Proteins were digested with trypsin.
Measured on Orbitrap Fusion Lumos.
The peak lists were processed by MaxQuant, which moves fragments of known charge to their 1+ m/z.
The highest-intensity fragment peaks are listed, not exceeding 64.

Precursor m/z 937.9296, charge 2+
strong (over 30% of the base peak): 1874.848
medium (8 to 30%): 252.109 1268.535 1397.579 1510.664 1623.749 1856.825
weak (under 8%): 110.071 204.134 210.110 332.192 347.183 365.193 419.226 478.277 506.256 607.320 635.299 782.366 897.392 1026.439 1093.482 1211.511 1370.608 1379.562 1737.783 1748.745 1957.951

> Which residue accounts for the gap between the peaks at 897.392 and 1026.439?
Here the gap is 129.047, a match for glutamate (E) with its residue mass of 129.043.

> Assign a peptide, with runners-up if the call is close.
HNLLEGGQEDFESSGAGK, probability 0.99

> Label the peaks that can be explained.
y2 204.13
y4 332.19
y5 419.23
y6 506.26
y7 635.30
y8 782.37
y9 897.39
y10 1026.44
y12 1211.51
y13 1268.54
y14 1397.58
y15 1510.66
y16 1623.75
y17 1737.78
b2 252.11
b3 365.19
b4 478.28
b5 607.32
b10 1093.48
y14-H2O 1379.56
b3-H2O 347.18
precursor 1874.85
immonium H 110.07

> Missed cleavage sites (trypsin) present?
No, none.

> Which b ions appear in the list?
b2, b3, b4, b5 and b10.

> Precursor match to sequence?
The m/z should be 937.9294 in theory, so the error is +0.2 ppm.